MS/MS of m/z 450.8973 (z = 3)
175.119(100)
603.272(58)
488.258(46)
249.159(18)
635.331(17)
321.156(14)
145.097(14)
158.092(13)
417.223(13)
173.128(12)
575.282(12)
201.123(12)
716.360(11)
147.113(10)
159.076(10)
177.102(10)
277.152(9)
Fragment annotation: 158.09 (y1-NH3) | 175.12 (y1) | 417.22 (y3) | 488.26 (y4) | 575.28 (a5) | 603.27 (b5) | 635.33 (y5) | 716.36 (b6)
Hits:
1) TSREEIFAQNR: almost certain, 99%
Chemical formula: C56H91N19O20
Intensity explained: 71%
Protein match: Myosin heavy chain 14 (MYH14, A0A9L0STC4)
Observed mass: 1349.670 Da
Stretches of unproven order: T1-E5, Q9-N10

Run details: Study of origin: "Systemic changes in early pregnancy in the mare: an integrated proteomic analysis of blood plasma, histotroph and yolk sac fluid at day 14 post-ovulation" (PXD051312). Sample organism: Equus caballus. Protein digestion was performed with trypsin. Dissociation method: HCD.